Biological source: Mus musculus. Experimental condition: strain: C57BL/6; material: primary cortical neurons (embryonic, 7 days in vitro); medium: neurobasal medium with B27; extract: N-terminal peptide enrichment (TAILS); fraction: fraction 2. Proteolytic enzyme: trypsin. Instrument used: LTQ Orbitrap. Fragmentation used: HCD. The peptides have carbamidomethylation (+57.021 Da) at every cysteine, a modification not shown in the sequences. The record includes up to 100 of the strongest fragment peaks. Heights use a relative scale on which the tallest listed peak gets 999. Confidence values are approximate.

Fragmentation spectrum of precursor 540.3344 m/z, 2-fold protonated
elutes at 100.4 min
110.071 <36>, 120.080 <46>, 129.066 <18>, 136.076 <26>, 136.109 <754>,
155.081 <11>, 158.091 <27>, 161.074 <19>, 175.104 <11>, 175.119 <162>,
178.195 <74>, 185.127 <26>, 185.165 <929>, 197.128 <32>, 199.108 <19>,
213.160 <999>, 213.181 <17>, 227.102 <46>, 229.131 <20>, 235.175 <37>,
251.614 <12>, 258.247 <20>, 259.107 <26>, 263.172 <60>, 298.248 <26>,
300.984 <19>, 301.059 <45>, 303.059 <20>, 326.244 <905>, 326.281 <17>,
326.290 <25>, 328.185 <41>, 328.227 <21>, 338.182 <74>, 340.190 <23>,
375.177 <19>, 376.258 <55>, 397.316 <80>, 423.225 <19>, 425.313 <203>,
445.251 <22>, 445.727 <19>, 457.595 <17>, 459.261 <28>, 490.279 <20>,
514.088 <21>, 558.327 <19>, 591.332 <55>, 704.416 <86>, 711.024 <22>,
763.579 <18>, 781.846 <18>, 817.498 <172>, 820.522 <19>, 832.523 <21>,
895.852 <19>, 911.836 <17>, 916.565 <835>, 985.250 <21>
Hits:
1) [+32.0564]-MVLLTMIAR, fairly high, 90%
Modifications: a deuterated dimethyl label on the N-terminus
Precursor mass error: -0.2 ppm
Matched intensity: 50%
Observed mass: 1078.654 Da
Order not shown by the fragments: M6-A8
Peak assignments: y1 175.12 | y4 490.28 | y5 591.33 | y6 704.42 | y7 817.50 | y8 916.57 | b2 263.17 | b3 376.26 | y1-NH3 158.09 | y2-NH3 229.13 | a1 136.11 | a2 235.18 | internal VLL 326.24 | internal LLTM 459.26